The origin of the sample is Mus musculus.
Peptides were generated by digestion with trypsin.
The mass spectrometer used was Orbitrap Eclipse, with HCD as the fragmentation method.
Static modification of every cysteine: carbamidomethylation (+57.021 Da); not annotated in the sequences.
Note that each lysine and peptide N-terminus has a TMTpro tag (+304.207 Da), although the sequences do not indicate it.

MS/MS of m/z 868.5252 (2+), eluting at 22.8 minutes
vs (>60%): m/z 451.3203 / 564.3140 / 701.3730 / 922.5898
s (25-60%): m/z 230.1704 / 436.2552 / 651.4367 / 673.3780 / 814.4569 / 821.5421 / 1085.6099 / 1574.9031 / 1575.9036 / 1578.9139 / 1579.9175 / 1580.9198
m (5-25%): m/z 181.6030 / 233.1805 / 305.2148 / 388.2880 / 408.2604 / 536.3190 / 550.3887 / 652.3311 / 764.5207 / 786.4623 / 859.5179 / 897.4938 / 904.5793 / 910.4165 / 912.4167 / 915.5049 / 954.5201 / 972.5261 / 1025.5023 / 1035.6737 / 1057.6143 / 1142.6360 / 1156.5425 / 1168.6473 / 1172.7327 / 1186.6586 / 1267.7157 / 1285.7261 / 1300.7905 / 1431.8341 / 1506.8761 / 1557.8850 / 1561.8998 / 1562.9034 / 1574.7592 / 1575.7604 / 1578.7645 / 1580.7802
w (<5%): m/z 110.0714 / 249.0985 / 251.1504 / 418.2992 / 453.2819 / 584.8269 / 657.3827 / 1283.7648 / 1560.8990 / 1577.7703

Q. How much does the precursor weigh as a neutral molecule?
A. It comes to 1735.036 Da, via (m/z − 1.00728) × 2.

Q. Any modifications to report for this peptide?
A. No, there is none to report.

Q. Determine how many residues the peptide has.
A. Peptide length = 10 residues.

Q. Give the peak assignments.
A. 451.3203 = y1, 550.3887 = y2, 651.4367 = y3, 764.5207 = y4, 821.5421 = y5, 922.5898 = y6, 1035.6737 = y7, 1172.7327 = y8, 1300.7905 = y9, 436.2552 = b1, 564.3140 = b2, 701.3730 = b3, 814.4569 = b4, 915.5049 = b5, 972.5261 = b6, 1085.6099 = b7, 1186.6586 = b8, 1285.7261 = b9, 904.5793 = y6-H2O, 453.2819 = y6-NH3++, 1283.7648 = y9-NH3, 897.4938 = b5-H2O, 954.5201 = b6-H2O, 1168.6473 = b8-H2O, 584.8269 = b8-H2O++, 1267.7157 = b9-H2O, 408.2604 = a1, 536.3190 = a2, 673.3780 = a3, 786.4623 = a4, 1057.6143 = a7, 859.5179 = parent-H2O++, 251.1504 = HI internal, 110.0714 = imm. H, 305.2148 = tag ion

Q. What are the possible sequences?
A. MQHITGLTVK (prob. 99%)

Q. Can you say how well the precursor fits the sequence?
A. The error is +2.7 ppm relative to the theoretical m/z of 868.5229.

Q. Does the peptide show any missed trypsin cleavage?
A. The peptide contains none.